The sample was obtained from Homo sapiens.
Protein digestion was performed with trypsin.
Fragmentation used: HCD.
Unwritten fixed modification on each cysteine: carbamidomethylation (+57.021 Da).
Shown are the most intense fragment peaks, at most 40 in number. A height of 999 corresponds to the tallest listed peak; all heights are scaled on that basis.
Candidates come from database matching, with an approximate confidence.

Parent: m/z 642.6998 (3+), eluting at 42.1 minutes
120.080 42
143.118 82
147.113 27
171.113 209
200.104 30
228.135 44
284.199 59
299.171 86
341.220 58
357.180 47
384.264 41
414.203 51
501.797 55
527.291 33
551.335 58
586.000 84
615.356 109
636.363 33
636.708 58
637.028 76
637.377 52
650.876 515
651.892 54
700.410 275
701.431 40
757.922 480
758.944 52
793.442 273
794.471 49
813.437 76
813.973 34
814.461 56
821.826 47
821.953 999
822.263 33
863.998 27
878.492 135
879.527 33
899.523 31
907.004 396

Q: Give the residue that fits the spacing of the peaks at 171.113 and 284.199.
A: gap=113.086; residue=leucine or isoleucine (L/I); residue mass=113.084

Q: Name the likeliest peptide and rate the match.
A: LGLGADVAQVTGALRSGRGK (high)

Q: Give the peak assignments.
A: a2 (143.12); y1 (147.11); b2 (171.11); internal-AQ (200.10); internal-QV (228.14); b3 (284.20); internal-VAQ (299.17); b4 (341.22); y10++ (501.80); y18+++ (586.00); y12++ (615.36); precursor-NH3+++ (637.03); y13++ (650.88); y14++ (700.41); y15++ (757.92); y16++ (793.44); y17-NH3++ (813.44); y17++ (821.95); y18++ (878.49); y19++ (907.00)